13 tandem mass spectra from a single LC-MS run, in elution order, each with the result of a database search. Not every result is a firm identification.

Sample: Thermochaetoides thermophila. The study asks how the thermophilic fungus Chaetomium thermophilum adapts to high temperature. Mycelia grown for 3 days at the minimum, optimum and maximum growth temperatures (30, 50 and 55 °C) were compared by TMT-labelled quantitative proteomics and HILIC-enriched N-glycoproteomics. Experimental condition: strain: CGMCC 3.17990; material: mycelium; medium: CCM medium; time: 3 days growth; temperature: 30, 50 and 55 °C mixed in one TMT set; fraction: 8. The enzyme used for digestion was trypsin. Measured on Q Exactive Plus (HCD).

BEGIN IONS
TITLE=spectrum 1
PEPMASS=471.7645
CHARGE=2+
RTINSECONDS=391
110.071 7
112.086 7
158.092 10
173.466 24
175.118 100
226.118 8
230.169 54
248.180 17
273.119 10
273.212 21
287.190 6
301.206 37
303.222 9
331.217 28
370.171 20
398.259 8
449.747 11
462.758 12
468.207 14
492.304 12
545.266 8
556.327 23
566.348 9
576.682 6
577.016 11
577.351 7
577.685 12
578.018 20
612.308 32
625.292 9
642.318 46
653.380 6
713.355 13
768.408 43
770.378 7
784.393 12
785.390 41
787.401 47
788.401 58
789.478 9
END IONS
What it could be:
1. (+229.16)-APPASDR, fairly confident
Mods: a TMT 6/10/11-plex tag on the N-terminus; Precursor mass error: +1.2 ppm; Bond coverage: 5 of 6; Order taken from the database: P3-A4
Annotated peaks: 175.118 y_1+, 545.266 y_5+, 642.318 y_6+, 301.206 b_1+, 398.259 b_2+, 566.348 b_4+, 653.380 b_5+, 768.408 b_6+, 158.092 y_1-NH3+, 273.119 y_2-NH3+, 625.292 y_6-NH3+, 273.212 a_1+, 462.758 precursor-H2O++, 468.207 internal PPASD, 112.086 immonium R-NH3, 230.169 intact tag

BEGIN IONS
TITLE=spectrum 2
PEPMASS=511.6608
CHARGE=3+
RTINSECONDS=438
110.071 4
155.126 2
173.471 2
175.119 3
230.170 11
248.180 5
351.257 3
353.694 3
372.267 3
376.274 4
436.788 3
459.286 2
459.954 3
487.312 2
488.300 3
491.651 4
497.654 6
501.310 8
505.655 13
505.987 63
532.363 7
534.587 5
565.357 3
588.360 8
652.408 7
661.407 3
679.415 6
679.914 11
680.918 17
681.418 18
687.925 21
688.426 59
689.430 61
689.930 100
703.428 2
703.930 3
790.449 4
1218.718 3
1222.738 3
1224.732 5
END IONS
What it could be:
1. (+229.16)-K(+229.16)REEGVK(+229.16), leaning
Annotated peaks: 376.274 y_1+, 532.363 y_3+, 661.407 y_4+, 790.449 y_5+, 372.267 b_2++, 436.788 b_3++, 501.310 b_4++, 505.655 precursor-H2O+++, 505.987 precursor-NH3+++, 230.170 intact tag

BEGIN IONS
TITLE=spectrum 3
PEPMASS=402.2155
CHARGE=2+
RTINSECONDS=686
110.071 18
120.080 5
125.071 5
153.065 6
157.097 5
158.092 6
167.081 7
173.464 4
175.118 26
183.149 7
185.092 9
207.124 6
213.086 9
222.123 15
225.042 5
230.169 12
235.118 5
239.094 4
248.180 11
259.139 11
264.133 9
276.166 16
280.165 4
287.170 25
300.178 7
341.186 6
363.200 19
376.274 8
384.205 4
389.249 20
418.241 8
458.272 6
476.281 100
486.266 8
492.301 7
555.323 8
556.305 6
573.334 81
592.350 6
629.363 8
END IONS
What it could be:
1. (+42.01)-STPSLTR, fairly confident
Mods: acetylation on the N-terminus; Precursor mass error: -2.5 ppm; Bond coverage: 5 of 6; Order taken from the database: S1-T2
Annotated peaks: 175.118 y_1+, 276.166 y_2+, 389.249 y_3+, 476.281 y_4+, 573.334 y_5+, 287.170 y_5++, 158.092 y_1-NH3+, 259.139 y_2-NH3+, 458.272 y_4-H2O+, 555.323 y_5-H2O+, 556.305 y_5-NH3+, 213.086 b_2-H2O+, 157.097 internal PS-CO, 167.081 internal PS-H2O, 185.092 internal PS

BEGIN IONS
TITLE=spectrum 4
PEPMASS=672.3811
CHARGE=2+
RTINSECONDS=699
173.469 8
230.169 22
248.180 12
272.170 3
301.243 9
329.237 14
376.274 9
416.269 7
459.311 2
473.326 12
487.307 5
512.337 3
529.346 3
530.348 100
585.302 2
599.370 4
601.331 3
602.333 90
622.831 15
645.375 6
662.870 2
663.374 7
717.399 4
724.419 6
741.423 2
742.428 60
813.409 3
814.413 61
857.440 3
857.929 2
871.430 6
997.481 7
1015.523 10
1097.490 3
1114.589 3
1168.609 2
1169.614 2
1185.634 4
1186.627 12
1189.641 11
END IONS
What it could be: no reliable match

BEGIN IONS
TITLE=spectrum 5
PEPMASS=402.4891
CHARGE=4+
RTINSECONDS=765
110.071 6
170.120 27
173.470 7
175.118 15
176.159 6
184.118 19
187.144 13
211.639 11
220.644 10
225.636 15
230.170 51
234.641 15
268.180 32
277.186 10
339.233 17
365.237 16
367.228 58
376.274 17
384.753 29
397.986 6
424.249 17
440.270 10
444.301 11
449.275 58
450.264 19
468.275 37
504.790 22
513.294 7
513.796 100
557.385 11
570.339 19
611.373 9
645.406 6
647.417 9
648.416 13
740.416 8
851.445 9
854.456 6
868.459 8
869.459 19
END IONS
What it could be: not identified

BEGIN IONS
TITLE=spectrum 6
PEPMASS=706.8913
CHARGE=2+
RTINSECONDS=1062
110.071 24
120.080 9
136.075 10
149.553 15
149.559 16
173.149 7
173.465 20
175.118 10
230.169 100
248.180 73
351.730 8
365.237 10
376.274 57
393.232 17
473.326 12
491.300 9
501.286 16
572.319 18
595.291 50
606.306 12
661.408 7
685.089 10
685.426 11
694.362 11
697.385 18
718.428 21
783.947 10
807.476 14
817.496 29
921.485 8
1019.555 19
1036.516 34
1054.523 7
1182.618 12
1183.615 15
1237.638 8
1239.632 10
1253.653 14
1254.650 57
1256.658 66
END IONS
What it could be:
1. (+229.16)-YSDVGGLDK(+229.16) with an M+1 precursor, leaning
Annotated peaks: 376.274 y_1+, 491.300 y_2+, 661.408 y_4+, 718.428 y_5+, 817.496 y_6+, 1019.555 y_8+, 393.232 b_1+, 595.291 b_3+, 694.362 b_4+, 921.485 b_7+, 1036.516 b_8+, 365.237 a_1+, 697.385 precursor-H2O++, 136.075 immonium Y, 230.169 intact tag

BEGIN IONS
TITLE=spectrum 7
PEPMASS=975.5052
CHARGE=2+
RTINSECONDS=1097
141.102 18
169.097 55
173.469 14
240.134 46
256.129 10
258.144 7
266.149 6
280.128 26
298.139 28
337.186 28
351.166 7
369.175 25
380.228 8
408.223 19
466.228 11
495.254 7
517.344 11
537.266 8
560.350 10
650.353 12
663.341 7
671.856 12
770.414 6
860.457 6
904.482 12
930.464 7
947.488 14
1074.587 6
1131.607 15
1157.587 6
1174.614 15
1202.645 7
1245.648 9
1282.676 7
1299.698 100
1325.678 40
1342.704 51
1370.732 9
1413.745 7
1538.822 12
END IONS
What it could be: unidentified

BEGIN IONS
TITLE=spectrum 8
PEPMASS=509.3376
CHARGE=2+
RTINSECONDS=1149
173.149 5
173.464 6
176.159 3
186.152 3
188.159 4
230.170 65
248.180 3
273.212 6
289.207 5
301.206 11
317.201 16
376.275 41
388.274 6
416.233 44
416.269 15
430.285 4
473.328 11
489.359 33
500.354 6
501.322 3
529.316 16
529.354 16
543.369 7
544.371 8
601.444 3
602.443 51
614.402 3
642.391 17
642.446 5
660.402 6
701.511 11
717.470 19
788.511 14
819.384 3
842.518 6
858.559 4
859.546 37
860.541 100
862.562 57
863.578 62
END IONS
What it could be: unknown

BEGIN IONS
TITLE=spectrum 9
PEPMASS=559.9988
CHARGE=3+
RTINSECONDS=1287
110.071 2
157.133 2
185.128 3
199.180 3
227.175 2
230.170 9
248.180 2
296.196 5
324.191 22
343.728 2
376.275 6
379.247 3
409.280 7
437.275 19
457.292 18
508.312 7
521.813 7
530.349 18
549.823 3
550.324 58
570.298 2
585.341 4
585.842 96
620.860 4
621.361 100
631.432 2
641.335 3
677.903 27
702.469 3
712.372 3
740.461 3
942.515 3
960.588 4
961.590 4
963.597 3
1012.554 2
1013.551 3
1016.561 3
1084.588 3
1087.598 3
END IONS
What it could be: no peptide assigned

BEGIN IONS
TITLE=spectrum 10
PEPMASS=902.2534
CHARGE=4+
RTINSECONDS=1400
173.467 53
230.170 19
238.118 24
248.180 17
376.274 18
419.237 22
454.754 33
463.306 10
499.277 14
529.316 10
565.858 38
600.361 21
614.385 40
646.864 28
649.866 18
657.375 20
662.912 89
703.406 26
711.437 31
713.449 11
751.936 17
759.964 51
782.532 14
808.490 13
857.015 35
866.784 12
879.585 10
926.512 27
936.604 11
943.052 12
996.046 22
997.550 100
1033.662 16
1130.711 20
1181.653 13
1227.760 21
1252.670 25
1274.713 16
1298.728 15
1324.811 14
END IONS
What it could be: unknown

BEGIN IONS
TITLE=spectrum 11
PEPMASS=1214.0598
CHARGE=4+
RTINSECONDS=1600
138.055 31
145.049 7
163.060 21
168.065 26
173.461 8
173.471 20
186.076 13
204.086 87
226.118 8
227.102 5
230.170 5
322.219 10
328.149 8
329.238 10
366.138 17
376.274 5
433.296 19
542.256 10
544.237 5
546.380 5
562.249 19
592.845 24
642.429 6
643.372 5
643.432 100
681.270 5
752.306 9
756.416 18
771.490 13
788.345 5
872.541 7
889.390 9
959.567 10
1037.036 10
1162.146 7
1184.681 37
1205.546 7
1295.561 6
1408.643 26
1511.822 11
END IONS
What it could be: unidentified

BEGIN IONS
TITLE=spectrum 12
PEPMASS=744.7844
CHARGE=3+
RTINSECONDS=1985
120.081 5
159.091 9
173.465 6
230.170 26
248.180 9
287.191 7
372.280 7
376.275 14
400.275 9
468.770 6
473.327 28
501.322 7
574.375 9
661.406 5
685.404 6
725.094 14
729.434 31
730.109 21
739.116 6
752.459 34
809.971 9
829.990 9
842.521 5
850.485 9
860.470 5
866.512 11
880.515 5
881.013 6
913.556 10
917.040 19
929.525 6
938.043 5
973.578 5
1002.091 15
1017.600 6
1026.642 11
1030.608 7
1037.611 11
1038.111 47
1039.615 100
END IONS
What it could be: unknown

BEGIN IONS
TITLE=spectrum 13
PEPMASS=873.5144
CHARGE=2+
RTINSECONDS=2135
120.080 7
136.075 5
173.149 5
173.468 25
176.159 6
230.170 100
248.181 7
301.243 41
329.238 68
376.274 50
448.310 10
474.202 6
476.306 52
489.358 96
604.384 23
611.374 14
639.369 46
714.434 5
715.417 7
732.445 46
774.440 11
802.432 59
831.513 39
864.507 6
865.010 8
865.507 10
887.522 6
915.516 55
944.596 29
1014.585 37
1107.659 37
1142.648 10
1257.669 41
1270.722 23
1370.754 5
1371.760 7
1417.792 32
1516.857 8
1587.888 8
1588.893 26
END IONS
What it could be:
1. (+229.16)-VRTEEREQIK(+229.16), tentative
Annotated peaks: 376.274 y_1+, 489.358 y_2+, 1417.792 y_9+, 329.238 b_1+, 1257.669 b_8+, 1370.754 b_9+, 301.243 a_1+, 864.507 precursor-H2O++, 230.170 intact tag, 865.010 precursor-H2O++ M+1, 865.507 precursor-H2O++ M+2, 1371.760 b_9+ M+1